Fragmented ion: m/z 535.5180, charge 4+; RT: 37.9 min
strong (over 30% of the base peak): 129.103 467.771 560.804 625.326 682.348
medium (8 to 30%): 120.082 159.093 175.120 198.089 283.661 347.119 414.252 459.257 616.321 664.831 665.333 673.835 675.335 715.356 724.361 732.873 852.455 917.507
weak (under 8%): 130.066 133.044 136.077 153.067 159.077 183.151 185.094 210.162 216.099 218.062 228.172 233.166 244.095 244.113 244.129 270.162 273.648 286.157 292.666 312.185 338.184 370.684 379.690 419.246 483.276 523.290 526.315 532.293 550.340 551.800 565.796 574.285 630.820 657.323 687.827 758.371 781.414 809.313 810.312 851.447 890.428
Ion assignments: {"175.120": "y1+", "338.184": "y2+", "550.340": "y4+", "419.246": "y6++", "467.771": "y7++", "312.185": "y7+++", "532.293": "y8++", "560.804": "y9++", "625.326": "y10++", "682.348": "y11++", "732.873": "y12++", "228.172": "b2+", "414.252": "b3+", "574.285": "b4+", "675.335": "b5+", "890.428": "b7+", "917.507": "y7-NH3+", "459.257": "y7-NH3++", "523.290": "y8-H2O++", "551.800": "y9-H2O++", "616.321": "y10-H2O++", "673.835": "y11-NH3++", "724.361": "y12-NH3++", "210.162": "b2-H2O+", "657.323": "b5-H2O+", "758.371": "b6-H2O+", "379.690": "b6-H2O++", "198.089": "internal TN-H2O", "216.099": "internal TN", "244.095": "internal NE", "286.157": "internal VW", "347.119": "internal WC[+57.0215]", "133.044": "immonium C(cam)", "136.077": "immonium Y", "159.093": "immonium W"}
Interpretation: KVWC[+57.0215]TTNEGEPMRIVYR
Match probability: 99%
Alternatives: n/a
Elemental formula: C93H147N27O27S2; Theoretical neutral mass: 2138.0401 Da; Precursor error: +1.3 ppm; Explained intensity: 73%; Backbone bonds with an ion: 13 of 16; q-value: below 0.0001; Observed mass: 2138.043 Da

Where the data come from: Digestion protease: trypsin. The measurements used Orbitrap Exploris 480 as the mass spectrometer and HCD for fragmentation.